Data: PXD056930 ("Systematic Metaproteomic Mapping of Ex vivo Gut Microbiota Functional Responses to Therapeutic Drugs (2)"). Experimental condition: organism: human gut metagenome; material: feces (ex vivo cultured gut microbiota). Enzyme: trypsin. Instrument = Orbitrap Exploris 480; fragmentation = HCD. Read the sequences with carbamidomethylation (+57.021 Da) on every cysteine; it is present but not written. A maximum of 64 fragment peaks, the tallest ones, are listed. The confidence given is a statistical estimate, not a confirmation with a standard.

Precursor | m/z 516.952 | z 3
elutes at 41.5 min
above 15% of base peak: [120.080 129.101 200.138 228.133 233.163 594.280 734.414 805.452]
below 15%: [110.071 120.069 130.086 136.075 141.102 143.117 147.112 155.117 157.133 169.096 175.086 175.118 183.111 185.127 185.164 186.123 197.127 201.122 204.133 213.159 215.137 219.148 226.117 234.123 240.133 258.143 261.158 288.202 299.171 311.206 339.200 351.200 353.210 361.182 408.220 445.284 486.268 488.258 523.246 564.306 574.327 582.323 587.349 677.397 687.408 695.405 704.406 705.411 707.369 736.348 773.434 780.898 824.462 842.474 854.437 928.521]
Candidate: EKVPAGIFLAN(deam)GFGK
Match confidence: very high
PTMs: deamidation on N11
Elemental formula: C73H113N17O20
Explained intensity: 45%
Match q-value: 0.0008
Peak identities:
imm. F 120.080
y1-H2O 129.101
y1-NH3 130.086
y1 147.112
y2-H2O 186.123
y2 204.133
internal PAG 226.117
b2-H2O 240.133
b2 258.143
b3-H2O 339.200
y3 351.200
y4 408.220
internal PAGIF 486.268
y5 523.246
b6-H2O 564.306
b6 582.323
y6 594.280
b7-H2O 677.397
b7 695.405
y7 707.369
b8-H2O 824.462
b8 842.474
y8 854.437